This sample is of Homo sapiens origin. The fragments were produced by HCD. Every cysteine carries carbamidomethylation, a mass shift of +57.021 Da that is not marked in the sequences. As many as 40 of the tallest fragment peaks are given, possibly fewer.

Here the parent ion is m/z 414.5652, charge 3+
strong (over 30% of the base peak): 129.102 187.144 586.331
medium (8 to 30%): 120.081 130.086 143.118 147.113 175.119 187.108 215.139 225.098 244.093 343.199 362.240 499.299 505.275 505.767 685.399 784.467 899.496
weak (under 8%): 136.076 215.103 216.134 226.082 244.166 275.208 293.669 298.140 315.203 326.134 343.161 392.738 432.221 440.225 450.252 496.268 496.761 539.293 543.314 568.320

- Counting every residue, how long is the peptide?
  A total of 11 residues.

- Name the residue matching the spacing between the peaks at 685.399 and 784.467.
  Spacing 99.068 -> valine (V), residue mass 99.068.

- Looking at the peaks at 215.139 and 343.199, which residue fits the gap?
  The difference is 128.060, which corresponds to glutamine (Q), residue mass 128.059.

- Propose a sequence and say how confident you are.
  {"TLQDVVSHSKK": "99%"}

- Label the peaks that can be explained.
  129.10 y1-H2O, 130.09 y1-NH3, 147.11 y1, 187.11 internal-VS, 187.14 a2, 215.10 internal-DV, 215.14 b2, 216.13 internal-SK, 225.10 internal-SH, 244.09 internal-QD, 275.21 y2, 293.67 y5++, 315.20 a3, 343.16 internal-QDV, 343.20 b3, 362.24 y3, 392.74 y7++, 432.22 b8-NH3++, 440.23 internal-SHSK, 450.25 y8++, 499.30 y4, 505.28 y9-H2O++, 505.77 y9-NH3++, 539.29 b10-H2O++, 568.32 y5-H2O, 586.33 y5, 685.40 y6, 784.47 y7, 899.50 y8